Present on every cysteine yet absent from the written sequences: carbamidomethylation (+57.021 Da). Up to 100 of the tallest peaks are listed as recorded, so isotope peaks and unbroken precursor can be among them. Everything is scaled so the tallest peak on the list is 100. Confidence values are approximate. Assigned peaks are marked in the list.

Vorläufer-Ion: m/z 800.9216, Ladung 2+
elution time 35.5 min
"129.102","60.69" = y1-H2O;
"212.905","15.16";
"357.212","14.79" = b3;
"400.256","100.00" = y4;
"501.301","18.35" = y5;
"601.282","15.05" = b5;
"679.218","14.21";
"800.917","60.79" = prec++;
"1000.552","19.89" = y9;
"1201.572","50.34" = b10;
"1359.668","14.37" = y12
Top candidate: KLDEDGKQWTPGVK
Reliability: very likely
Mass error: +1.9 ppm; Intensity explained: 92%; Neutral mass: 1599.829 Da; Stretches of unproven order: K1-L2, E4-D5, G6-W9, P11-K14

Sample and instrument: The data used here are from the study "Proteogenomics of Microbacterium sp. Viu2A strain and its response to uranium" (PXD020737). In terms of species, the sample is from Microbacterium sp. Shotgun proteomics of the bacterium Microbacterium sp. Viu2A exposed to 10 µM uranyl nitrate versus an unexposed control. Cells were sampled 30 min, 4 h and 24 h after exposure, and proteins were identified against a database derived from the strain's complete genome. Conditions of this sample: strain: Viu2A. Proteolysis was carried out with trypsin. For these measurements the instrument was Q Exactive HF.